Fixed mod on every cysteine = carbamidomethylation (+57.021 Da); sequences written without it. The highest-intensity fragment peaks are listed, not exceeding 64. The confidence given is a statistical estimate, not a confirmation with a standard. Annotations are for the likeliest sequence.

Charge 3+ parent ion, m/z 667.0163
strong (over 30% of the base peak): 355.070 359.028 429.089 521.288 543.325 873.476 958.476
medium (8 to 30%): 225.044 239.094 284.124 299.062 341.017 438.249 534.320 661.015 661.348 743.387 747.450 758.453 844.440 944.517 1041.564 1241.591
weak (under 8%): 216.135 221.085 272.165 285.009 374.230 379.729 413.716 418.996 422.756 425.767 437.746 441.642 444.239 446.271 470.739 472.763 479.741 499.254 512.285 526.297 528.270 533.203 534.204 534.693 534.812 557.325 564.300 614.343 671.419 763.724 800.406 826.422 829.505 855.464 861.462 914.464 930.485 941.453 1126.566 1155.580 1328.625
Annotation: internal SK = 216.135 | y5 2+ = 272.165 | internal PAD = 284.124 | y7 2+ = 379.729 | b8-H2O 2+ = 413.716 | b4 = 444.239 | y4 = 446.271 | b9-H2O 2+ = 470.739 | y9 2+ = 472.763 | b9 2+ = 479.741 | internal PADSK = 499.254 | y10-H2O 2+ = 512.285 | y10 2+ = 521.288 | y5-NH3 = 526.297 | b10 2+ = 528.270 | y5 = 543.325 | b5 = 557.325 | b6 = 614.343 | p-H2O 3+ = 661.015 | p-NH3 3+ = 661.348 | y6 = 671.419 | b7 = 743.387 | y7 = 758.453 | b8-H2O = 826.422 | b8 = 844.440 | y8-H2O = 855.464 | y8 = 873.476 | a9 = 930.485 | b9-NH3 = 941.453 | y9 = 944.517 | b9 = 958.476 | y10 = 1041.564 | b11 = 1126.566 | b12 = 1241.591 | b13 = 1328.625
Best match: GRVMLGETNPADSKPGTIR (99%)
Formula: C83H143N27O28S
Precursor mass error: -2.3 ppm
Observed mass: 1998.027 Da
Stretches of unproven order: G1-M4, G16-R19

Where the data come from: The sample is from Homo sapiens. Experimental condition: run type: fraction series; material: cell lysate tryptic digest; method: 2D SCX-RP UHPLC-MS/MS, long gradients; fraction: SCX 100 mM salt step. Method used for fragmentation: HCD.